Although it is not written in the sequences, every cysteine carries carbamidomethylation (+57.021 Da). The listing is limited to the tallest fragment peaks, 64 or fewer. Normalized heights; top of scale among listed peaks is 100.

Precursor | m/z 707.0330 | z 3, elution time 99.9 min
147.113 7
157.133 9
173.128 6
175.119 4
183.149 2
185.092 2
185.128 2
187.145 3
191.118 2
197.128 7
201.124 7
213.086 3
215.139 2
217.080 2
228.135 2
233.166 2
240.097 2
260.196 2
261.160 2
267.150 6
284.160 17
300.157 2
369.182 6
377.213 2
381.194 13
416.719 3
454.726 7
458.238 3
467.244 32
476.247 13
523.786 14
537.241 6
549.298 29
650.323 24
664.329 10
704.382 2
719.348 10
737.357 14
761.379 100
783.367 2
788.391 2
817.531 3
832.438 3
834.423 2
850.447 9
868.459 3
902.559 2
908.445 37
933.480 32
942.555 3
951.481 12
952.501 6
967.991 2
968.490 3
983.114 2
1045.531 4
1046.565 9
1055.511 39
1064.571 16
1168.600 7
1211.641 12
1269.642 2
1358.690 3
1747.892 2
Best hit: HVDQGLSLTLFFPDTATTR
How sure: almost certain
Modifications: none; Chemical formula: C95H147N25O30; Calculated mass: 2118.0746 Da; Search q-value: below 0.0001
Peaks accounted for:
147.113 7 ?
157.133 9 ?
173.128 6 internal LS-CO
175.119 4 y1
183.149 2 ?
185.092 2 internal PD-CO
185.128 2 ?
187.145 3 internal LT-CO
191.118 2 ?
197.128 7 internal LT-H2O
201.124 7 internal LS
213.086 3 internal PD
215.139 2 internal LT
217.080 2 internal DT
228.135 2 ?
233.166 2 internal LF-CO
240.097 2 ?
260.196 2 ?
261.160 2 internal LF
267.150 6 ?
284.160 17 ?
300.157 2 ?
369.182 6 b7^2+
377.213 2 y3
381.194 13 y7^2+
416.719 3 b8-H2O^2+
454.726 7 y8^2+
458.238 3 ?
467.244 32 b9-H2O^2+
476.247 13 b9^2+
523.786 14 b10-H2O^2+
537.241 6 b5
549.298 29 y5
650.323 24 b6
664.329 10 y6
704.382 2 ?
719.348 10 b7-H2O
737.357 14 b7
761.379 100 y7
783.367 2 ?
788.391 2 ?
817.531 3 ?
832.438 3 b8-H2O
834.423 2 ?
850.447 9 b8
868.459 3 ?
902.559 2 ?
908.445 37 y8
933.480 32 b9-H2O
942.555 3 ?
951.481 12 b9
952.501 6 ?
967.991 2 ?
968.490 3 ?
983.114 2 ?
1045.531 4 ?
1046.565 9 b10-H2O
1055.511 39 y9
1064.571 16 b10
1168.600 7 y10
1211.641 12 b11
1269.642 2 y11
1358.690 3 ?
1747.892 2 ?

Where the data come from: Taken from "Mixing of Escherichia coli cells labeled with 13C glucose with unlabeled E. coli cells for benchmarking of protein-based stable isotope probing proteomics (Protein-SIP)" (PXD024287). The specimen is from Escherichia coli. Conditions of this sample: strain: K-12; material: cell pellet; medium: M9 minimal medium with glucose. The enzyme used for digestion was trypsin. Mass spectrometer Q Exactive Plus, fragmentation HCD.